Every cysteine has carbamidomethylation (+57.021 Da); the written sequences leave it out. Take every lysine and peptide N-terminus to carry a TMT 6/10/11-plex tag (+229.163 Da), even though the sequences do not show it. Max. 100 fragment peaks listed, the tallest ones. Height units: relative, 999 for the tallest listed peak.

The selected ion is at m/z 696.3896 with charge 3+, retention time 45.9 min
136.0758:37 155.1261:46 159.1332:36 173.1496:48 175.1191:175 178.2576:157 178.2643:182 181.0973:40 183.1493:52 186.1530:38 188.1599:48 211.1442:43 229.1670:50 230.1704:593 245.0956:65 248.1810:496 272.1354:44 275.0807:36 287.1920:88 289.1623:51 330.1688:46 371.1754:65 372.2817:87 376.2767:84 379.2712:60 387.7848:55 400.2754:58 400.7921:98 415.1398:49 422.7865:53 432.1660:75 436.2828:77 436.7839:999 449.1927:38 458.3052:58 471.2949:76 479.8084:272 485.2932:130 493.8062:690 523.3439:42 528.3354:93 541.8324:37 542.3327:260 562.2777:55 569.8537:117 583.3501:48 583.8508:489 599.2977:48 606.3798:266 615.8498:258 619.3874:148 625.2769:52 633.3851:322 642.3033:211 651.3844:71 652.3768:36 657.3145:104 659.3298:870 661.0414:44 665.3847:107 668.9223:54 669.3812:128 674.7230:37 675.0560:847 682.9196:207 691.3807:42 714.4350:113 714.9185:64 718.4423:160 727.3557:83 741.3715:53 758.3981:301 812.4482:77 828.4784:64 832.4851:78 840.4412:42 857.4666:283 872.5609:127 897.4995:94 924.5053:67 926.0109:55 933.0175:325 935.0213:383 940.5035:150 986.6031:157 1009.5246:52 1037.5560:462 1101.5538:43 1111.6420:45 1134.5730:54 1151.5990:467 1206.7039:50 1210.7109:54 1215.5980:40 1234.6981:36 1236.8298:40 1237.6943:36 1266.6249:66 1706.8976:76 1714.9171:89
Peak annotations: 436.7839 (b4++), 659.3298 (y5), 675.0560 (precursor-CH4SO+++), 493.8062 (b5++), 230.1704 (intact tag), 1151.5990 (y10-CH4SO), 1037.5560 (y9-CH4SO), 758.3981 (y6), 857.4666 (y7), 542.3327 (b6++), 615.8498 (b7++), 642.3033 (y5-NH3), 175.1191 (y1), 986.6031 (b5), 940.5035 (y8-CH4SO), 485.2932 (b5-NH3++), 872.5609 (b4), 665.3847 (b8++), 287.1920 (b1), 372.2817 (a2), 432.1660 (y3-NH3), 1266.6249 (y11-CH4SO), 371.1754 (int PLC), 714.9185 (b9++), 379.2712 (b3++), 400.2754 (b2), 562.2777 (y4), 741.3715 (y6-NH3), 289.1623 (y2), 330.1688 (y5++), 272.1354 (y2-NH3), 1101.5538 (y9), 840.4412 (y7-NH3), 1215.5980 (y10), 449.1927 (y3)
Top candidate: GIKDNPM[+15.9949]VVPLCNR
Estimated confidence: 99%
Formula: C84[13C]8H157N23[15N]2O25S2
Error: +1.8 ppm
Bonds covered: 13 of 13
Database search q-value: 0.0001
Stretches of unproven order: none

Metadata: The sample was obtained from Cricetulus griseus. Recorded for this sample: tmt channels: CHO-K1-IgG cells, CHL-YN-IgG cells, lung tissue (triplicates); fraction: 24. Protein cleavage by trypsin. Instrument and fragmentation method: Orbitrap Fusion Lumos, HCD.